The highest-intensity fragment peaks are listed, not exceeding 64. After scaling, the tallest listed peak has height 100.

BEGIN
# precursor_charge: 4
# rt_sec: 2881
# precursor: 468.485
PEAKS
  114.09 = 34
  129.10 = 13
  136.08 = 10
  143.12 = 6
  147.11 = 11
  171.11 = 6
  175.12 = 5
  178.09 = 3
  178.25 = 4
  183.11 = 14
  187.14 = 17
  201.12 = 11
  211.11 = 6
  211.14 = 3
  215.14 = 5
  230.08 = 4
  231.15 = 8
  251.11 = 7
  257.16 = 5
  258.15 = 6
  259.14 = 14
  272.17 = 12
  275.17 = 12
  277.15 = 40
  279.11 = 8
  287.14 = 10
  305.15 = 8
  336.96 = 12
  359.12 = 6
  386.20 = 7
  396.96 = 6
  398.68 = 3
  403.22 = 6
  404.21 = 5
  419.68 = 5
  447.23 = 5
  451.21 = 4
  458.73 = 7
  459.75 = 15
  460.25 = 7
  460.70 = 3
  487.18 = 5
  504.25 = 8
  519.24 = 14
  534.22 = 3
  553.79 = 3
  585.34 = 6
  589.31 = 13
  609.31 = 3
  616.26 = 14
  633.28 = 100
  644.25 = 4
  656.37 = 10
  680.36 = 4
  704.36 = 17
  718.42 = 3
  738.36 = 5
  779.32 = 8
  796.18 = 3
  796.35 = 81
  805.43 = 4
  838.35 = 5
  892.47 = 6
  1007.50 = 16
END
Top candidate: HIQTELDNDVHEHRK
Probability: 60%
Annotation:
m/z 704.36: b6-H2O
m/z 129.10: y1-H2O
m/z 147.11: y1
m/z 305.15: b5 2+
m/z 403.22: y6 2+
m/z 805.43: y6
m/z 609.31: b5

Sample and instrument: Recorded for this sample: organism: Saccharomyces cerevisiae. The protease here was trypsin. MS2 fragmentation method: HCD.